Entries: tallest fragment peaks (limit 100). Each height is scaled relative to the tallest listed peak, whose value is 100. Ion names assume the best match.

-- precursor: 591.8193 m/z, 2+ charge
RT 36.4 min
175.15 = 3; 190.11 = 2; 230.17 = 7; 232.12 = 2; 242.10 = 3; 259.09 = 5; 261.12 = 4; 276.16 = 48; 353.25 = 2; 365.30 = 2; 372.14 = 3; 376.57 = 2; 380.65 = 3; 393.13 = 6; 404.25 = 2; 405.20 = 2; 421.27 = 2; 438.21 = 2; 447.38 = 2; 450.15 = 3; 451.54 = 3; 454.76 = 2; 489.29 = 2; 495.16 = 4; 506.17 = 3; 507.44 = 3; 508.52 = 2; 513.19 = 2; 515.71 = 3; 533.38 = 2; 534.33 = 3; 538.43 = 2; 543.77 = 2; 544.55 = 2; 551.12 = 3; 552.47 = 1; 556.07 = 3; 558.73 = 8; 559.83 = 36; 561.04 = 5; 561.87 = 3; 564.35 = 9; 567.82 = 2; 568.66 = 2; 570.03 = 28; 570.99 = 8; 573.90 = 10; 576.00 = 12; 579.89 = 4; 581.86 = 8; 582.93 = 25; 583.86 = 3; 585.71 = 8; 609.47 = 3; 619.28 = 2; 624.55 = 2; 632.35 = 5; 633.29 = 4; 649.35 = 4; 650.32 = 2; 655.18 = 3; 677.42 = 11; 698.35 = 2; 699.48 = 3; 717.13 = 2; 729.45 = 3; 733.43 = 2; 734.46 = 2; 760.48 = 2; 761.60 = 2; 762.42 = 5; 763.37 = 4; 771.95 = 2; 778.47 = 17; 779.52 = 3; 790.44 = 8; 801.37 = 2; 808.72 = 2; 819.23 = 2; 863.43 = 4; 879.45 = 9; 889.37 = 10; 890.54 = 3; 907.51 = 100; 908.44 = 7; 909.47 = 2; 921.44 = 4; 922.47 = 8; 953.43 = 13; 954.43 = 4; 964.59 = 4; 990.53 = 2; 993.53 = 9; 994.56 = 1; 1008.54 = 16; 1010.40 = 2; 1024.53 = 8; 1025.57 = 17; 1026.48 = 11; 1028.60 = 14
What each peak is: 175.15: y(1); 276.16: y(2); 790.44: y(7); 564.35: b(3); 677.42: b(4); 778.47: b(5); 907.51: b(6); 1008.54: b(7); 760.48: b(5)-H2O; 582.93: parent-H2O²⁺; 779.52: b(5) isotope; 908.44: b(6) isotope
Candidate peptides:
- [+229.1629]-YGNLTETR (99%)
Mods: a TMT 6/10/11-plex tag on the N-terminus
Calculated monoisotopic mass: 1181.6243 Da
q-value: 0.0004
From protein: Angiomotin-like protein 2 (AMOTL2, Q9Y2J4)
Location: 22-29

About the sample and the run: Source species: Homo sapiens. Sample conditions: fraction: 17. Proteins were cut into peptides with trypsin. Tandem mass spectra were obtained on Orbitrap Fusion Lumos by means of CID fragmentation. Low-resolution MS/MS; allow 0.5 m/z on fragment masses.